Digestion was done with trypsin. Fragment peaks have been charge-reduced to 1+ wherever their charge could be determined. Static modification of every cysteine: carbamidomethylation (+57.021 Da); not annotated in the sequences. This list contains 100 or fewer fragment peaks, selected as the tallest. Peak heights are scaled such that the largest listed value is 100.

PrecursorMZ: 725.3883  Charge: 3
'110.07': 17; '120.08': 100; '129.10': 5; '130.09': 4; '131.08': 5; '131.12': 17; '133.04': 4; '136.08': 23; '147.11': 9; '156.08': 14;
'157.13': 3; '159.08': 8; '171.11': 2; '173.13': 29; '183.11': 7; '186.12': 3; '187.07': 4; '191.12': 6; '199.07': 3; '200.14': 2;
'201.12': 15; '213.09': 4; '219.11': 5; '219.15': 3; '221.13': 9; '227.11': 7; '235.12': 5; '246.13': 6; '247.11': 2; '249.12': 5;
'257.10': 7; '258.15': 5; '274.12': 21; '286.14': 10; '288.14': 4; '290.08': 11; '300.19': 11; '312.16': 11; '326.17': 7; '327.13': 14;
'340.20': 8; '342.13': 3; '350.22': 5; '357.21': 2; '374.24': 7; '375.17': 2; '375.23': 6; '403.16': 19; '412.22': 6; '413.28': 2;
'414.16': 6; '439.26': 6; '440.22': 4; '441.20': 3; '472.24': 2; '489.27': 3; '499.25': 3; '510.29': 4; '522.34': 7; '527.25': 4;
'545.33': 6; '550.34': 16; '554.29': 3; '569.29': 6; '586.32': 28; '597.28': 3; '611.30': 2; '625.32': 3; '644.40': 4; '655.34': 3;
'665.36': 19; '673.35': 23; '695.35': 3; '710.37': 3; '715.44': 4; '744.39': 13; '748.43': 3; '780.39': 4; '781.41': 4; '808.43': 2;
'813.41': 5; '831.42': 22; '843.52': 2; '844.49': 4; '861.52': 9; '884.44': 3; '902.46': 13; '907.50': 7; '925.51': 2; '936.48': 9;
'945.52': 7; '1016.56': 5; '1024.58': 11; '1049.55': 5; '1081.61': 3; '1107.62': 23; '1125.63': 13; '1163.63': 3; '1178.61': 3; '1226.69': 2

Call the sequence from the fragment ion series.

For precursor m/z 725.3883 and charge 3+: neutral mass 2173.143 Da.

Here is the y series, read from the C-terminus and starting from water plus a proton (19.018):
y1 147.11: +128.09 = K
y3 374.24: +227.13 = tentatively A + R, or L/I + N, or Q + V, order unknown
y4 489.27: +115.03 = D
y5 586.32: +97.05 = P
y6 673.35: +87.03 = S
y7 744.39: +71.04 = A
y8 831.42: +87.03 = S
y9 902.46: +71.04 = A
Taking the last y ion from MH+ leaves 1271.69 = a gap of unknown composition

b ladder, starting at 1.007 for a proton, read from the N-terminus:
b2 201.12: +200.11 = tentatively L/I + S, or T + V, order unknown
b3 300.19: +99.07 = V
b4 413.28: +113.09 = L/I
b5 550.34: +137.06 = H
b7 748.43: +198.09 = tentatively P + T, order unknown
b8 861.52: +113.09 = L/I
b9 1024.58: +163.06 = Y
b10 1125.63: +101.05 = T

Between the cleavages of b 1125.63 and y 902.46, by the precursor mass: 147.07 = F

Reading, N- to C-terminus: [200.11]VLH[198.09]LYTFASASPD[227.13]K (unresolved stretches are given as masses). Any L could be I.

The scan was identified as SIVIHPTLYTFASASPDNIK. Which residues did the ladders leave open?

SI accounts for the 200.11 gap (calc. 200.116).
PT accounts for the 198.09 gap (calc. 198.100).
NI accounts for the 227.13 gap (calc. 227.127).
The whole peptide comes to 2173.142 Da, against 2173.143 measured.

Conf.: 99%
Fragment ions:
  110.07 immonium H
  120.08 immonium F
  129.10 y1-H2O
  130.09 y1-NH3
  131.08 internal AS-CO
  136.08 immonium Y
  147.11 y1
  159.08 internal AS
  173.13 a2
  183.11 b2-H2O
  191.12 internal FA-CO
  201.12 b2
  213.09 internal PD
  219.11 internal FA
  221.13 internal TF-CO
  235.12 internal HP
  249.12 internal TF
  300.19 b3
  327.13 internal PDN
  350.22 internal VIH
  357.21 y3-NH3
  374.24 y3
  413.28 b4
  414.16 internal SPDN
  440.22 internal PDNI
  472.24 y4-NH3
  489.27 y4
  522.34 a5
  550.34 b5
  569.29 y5-NH3
  586.32 y5
  655.34 y6-H2O
  673.35 y6
  744.39 y7
  748.43 b7
  813.41 y8-H2O
  831.42 y8
  843.52 b8-H2O
  861.52 b8
  884.44 y9-H2O
  902.46 y9
  1024.58 b9
  1107.62 b10-H2O
  1125.63 b10